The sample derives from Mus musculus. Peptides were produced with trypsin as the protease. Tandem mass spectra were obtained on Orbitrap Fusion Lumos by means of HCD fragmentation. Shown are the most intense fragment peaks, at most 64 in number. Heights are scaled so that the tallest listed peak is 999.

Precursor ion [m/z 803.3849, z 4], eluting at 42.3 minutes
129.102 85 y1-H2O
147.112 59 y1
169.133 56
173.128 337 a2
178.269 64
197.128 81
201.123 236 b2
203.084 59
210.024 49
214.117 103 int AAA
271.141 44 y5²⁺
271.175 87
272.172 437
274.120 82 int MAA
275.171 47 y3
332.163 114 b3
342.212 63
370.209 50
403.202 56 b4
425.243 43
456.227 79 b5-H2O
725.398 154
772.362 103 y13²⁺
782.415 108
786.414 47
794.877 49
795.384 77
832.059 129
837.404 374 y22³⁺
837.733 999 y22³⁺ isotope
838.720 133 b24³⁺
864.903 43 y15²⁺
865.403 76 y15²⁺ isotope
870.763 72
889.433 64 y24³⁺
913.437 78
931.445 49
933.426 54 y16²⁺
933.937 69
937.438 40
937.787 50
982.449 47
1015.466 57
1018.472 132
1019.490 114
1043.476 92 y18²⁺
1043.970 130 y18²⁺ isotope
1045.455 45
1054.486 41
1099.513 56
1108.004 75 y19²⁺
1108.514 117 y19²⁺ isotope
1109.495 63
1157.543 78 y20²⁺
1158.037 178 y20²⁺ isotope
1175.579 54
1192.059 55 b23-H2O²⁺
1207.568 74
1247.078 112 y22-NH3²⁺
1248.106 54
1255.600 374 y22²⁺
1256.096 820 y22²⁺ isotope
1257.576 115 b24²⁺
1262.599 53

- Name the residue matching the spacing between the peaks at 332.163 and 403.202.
  Here the gap is 71.039, a match for alanine (A) with its residue mass of 71.037.

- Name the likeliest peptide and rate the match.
  SIMAAAGVPVVEGYHGKDQSDQC[+57.0215]LREHAGK
Chance of being right: 90%

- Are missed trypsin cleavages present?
  Missed after K17 and R25; count 2.

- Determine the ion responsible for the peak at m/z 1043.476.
  m/z: 1043.476 | Ion: y18²⁺ | Description: the last 18 residues (GYHGKDQSDQCLREHAGK), charge 2+

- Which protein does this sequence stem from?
  Methylcrotonoyl-CoA carboxylase subunit alpha, mitochondrial (Mccc1, Q99MR8), residues 164 to 193.